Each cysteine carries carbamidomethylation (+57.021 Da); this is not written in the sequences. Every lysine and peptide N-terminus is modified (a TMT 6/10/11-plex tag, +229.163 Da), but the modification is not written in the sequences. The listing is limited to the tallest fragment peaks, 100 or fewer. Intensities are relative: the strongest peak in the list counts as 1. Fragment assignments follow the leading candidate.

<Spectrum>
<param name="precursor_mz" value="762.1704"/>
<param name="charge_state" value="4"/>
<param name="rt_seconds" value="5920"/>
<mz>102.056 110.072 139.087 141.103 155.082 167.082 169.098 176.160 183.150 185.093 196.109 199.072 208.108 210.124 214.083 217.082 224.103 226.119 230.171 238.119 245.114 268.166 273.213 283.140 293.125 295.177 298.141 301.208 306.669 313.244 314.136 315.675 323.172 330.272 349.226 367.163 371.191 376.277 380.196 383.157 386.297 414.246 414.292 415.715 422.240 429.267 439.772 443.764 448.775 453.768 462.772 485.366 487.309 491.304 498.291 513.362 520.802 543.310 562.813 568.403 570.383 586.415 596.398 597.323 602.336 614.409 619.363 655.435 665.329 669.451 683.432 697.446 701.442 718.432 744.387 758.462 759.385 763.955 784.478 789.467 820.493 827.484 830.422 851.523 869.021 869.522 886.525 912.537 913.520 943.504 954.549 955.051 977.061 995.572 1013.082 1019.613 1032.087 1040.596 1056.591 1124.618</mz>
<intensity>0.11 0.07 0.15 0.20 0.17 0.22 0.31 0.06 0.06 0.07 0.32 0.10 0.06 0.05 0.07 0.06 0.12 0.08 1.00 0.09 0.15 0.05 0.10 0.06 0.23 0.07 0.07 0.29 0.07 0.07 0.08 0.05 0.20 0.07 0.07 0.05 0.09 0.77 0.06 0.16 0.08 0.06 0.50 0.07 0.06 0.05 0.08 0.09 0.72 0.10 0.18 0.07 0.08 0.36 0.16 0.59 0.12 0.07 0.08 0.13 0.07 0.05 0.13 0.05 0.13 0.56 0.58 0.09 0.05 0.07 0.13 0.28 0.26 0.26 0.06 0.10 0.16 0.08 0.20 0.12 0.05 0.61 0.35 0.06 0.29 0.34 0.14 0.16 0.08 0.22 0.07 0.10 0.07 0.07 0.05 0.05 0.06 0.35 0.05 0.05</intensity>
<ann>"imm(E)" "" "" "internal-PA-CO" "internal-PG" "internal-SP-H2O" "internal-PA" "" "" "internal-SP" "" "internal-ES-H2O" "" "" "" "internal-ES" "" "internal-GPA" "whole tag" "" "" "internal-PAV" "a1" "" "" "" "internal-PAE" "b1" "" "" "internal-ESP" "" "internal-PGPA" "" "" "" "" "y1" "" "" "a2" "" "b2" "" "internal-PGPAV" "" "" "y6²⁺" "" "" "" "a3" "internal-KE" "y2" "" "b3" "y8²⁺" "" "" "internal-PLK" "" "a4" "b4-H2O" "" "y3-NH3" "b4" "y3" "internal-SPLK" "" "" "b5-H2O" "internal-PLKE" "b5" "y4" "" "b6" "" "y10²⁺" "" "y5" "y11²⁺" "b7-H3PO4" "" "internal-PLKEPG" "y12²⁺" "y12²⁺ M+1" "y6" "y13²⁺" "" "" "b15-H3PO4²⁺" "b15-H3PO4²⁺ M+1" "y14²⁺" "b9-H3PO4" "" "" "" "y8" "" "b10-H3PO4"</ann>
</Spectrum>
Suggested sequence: ALVTSGS[Phospho]PAESPLKEPGPAVQDK (99%)
Mods: phosphorylation on S7 | Calculated mass: 3044.6404 Da | Bonds covered: 18 of 22 | Measured neutral mass: 3044.652 Da

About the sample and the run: Taxon: Mus musculus. Sample details: method: TMT labelled, phosphopeptide enrichment, LC-MS/MS. Digestion enzyme: trypsin. Method used for fragmentation: HCD.